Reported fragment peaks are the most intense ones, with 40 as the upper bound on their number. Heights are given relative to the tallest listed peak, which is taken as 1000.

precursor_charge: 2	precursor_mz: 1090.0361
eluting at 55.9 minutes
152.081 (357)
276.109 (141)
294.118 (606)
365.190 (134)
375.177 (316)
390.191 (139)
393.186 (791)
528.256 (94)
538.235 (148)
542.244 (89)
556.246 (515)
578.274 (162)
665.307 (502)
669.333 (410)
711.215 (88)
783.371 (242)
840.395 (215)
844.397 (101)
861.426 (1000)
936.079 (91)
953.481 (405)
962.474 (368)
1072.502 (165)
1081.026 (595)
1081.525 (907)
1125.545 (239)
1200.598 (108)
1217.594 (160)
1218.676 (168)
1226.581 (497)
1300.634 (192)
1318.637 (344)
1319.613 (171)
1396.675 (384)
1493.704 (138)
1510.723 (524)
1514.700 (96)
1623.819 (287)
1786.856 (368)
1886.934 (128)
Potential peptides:
1) [+42.0106]-HNVYINGITYTPVSSTNEK 0.99
Molecular formula: C96H147N25O33
Calculated mass: 2178.0593 Da
Intensity explained: 91%
Cleavages seen: 13 of 18
Precursor neutral mass: 2178.058 Da
Order not shown by the fragments: H1-N2, P12-V13, S15-T16, N17-K19
Fragment annotation: 152.081 a1, 276.109 b2-H2O, 294.118 b2, 365.190 a3, 375.177 b3-H2O, 390.191 y3, 393.186 b3, 528.256 a4, 538.235 b4-H2O, 556.246 b4, 578.274 y5, 665.307 y6, 669.333 b5, 783.371 b6, 840.395 b7, 844.397 y8-NH3, 861.426 y8, 953.481 b8, 962.474 y9, 1081.026 parent-H2O++, 1081.525 parent-NH3++, 1125.545 y10, 1217.594 b10, 1226.581 y11, 1300.634 b11-H2O, 1318.637 b11, 1396.675 y13, 1493.704 y14-NH3, 1510.723 y14, 1623.819 y15, 1786.856 y16

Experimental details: The sample was taken from Homo sapiens. enzyme=trypsin. The technique used to fragment the peptides was HCD.